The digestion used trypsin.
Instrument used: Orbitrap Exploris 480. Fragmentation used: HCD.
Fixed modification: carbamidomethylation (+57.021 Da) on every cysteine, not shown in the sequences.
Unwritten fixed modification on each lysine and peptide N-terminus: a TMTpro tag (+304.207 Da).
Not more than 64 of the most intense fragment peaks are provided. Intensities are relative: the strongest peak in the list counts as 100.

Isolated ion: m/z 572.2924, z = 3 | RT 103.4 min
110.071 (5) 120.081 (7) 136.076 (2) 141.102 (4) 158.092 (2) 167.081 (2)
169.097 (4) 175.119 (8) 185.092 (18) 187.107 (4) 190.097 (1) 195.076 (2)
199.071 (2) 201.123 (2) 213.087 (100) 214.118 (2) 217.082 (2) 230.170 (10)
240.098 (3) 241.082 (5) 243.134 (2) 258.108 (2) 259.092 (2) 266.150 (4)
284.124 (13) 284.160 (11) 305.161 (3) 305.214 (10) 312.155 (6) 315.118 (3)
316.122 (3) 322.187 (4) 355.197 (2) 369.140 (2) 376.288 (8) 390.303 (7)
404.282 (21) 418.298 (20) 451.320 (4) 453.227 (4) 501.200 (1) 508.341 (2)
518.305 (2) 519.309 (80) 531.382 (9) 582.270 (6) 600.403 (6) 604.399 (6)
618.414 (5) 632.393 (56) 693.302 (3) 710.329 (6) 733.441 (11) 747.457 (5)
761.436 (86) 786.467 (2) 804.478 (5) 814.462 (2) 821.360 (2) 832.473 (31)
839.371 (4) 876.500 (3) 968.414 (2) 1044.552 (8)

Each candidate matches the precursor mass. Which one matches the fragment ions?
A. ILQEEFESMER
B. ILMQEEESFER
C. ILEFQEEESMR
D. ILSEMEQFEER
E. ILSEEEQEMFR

E fits best. Tally of matched b and y ions: 3 for A, 3 for B, 3 for C, 6 for D and 12 for E.

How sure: 99%
Annotated peaks: 120.081 immonium F, 158.092 y1-NH3, 175.119 y1, 305.161 y2-NH3, 305.214 cleaved tag, 322.187 y2, 390.303 a1, 418.298 b1, 453.227 y3, 531.382 b2, 582.270 y4, 600.403 b3-H2O, 618.414 b3, 693.302 y5-NH3, 710.329 y5, 747.457 b4, 821.360 y6-H2O, 839.371 y6, 876.500 b5, 968.414 y7